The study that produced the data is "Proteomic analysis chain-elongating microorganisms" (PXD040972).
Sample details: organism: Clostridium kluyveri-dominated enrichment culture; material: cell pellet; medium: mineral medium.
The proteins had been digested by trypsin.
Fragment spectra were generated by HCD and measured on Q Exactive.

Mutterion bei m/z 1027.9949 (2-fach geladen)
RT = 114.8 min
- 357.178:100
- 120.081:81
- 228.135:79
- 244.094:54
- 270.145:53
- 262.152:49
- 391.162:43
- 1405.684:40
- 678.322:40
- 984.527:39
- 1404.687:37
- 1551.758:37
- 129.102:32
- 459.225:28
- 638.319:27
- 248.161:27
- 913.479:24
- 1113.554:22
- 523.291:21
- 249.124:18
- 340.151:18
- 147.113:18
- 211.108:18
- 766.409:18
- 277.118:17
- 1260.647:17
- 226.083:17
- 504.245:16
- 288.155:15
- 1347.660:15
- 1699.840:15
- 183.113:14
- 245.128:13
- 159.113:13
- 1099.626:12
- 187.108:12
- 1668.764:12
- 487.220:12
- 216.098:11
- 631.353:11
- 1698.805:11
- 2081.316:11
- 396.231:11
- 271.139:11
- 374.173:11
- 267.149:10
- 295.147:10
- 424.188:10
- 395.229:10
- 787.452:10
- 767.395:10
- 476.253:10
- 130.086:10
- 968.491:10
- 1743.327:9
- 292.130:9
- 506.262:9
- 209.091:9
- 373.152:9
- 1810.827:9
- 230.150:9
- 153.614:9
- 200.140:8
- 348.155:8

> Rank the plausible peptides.
  INEFFGSFEAFKDQFTK, 99%

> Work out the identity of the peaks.
120.08 = imm F; 129.10 = y1-H2O; 130.09 = y1-NH3; 147.11 = y1; 200.14 = a2; 211.11 = b2-NH3; 216.10 = int. NE-CO; 226.08 = int. NE-H2O; 228.14 = b2; 230.15 = y2-H2O; 244.09 = int. NE; 248.16 = y2; 249.12 = int. FT; 277.12 = int. EF; 292.13 = int. FGS; 340.15 = b3-NH3; 348.16 = int. FEA; 357.18 = b3; 373.15 = int. NEF-H2O; 391.16 = int. NEF; 395.23 = y3; 424.19 = int. EFF; 476.25 = a4; 487.22 = b4-NH3; 504.25 = b4; 506.26 = y4-NH3; 523.29 = y4; 638.32 = y5; 766.41 = y6; 913.48 = y7; 984.53 = y8; 1113.55 = y9; 1347.66 = y11; 1404.69 = y12; 1405.68 = y12 M+1; 1551.76 = y13; 1698.81 = y14; 1810.83 = y15-NH3

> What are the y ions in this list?
y1, y2, y3, y4, y5, y6, y7, y8, y9, y11, y12, y13 and y14.

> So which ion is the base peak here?
Peak m/z 357.178 -> b3: the first 3 residues (INE), charge 1+.

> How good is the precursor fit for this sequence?
Computed m/z 1027.9965, giving -1.6 ppm error.

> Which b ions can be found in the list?
b2, b3 and b4.